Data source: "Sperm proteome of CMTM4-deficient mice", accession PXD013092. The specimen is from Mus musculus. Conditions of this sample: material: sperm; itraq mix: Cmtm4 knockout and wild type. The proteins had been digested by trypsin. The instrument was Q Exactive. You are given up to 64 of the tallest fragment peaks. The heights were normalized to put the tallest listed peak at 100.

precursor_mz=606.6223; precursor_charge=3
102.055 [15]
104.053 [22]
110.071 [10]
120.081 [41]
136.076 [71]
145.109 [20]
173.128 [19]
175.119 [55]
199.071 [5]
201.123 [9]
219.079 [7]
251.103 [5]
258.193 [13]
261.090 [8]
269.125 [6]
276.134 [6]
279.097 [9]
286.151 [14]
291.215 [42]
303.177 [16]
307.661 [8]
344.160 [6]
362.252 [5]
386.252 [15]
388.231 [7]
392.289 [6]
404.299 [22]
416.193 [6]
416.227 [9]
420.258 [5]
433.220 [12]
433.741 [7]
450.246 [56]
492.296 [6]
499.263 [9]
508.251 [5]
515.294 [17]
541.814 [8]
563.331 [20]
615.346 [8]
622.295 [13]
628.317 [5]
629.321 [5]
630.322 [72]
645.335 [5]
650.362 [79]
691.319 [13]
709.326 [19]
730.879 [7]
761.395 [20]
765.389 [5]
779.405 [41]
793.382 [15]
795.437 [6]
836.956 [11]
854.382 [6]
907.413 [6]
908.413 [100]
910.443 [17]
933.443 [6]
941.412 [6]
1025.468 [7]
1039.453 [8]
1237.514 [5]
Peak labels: {"y_1": 175.119, "y_2": 303.177, "y_3": 450.246, "y_4": 563.331, "y_5": 650.362, "y_6": 779.405, "y_7": 910.443, "y_8": 1025.468, "b_1": 258.193, "b_2": 386.252, "b_3": 515.294, "b_4": 630.322, "b_5": 793.382, "b_6": 908.413, "b_7": 1039.453, "y_2-17": 286.151, "y_3-17": 433.220, "y_6-18": 761.395, "b_9-18": 1237.514, "a_5": 765.389, "internal-SL-28": 173.128, "internal-SL": 201.123, "internal-DY-28": 251.103, "internal-ME": 261.090, "internal-FQ": 276.134, "internal-DY": 279.097, "immonium E": 102.055, "immonium M": 104.053, "immonium F": 120.081, "immonium Y": 136.076, "cleaved tag": 145.109}
Candidate peptides:
1. [+144.1021]-LQEDYDMESLFQR - 99%
Mods: an iTRAQ 4-plex tag on the N-terminus; Theoretical neutral mass: 1816.8423 Da; Mass error: +1.5 ppm; Intensity explained: 73%; Backbone bonds with an ion: 12 of 12; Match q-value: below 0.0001; Neutral mass: 1816.845 Da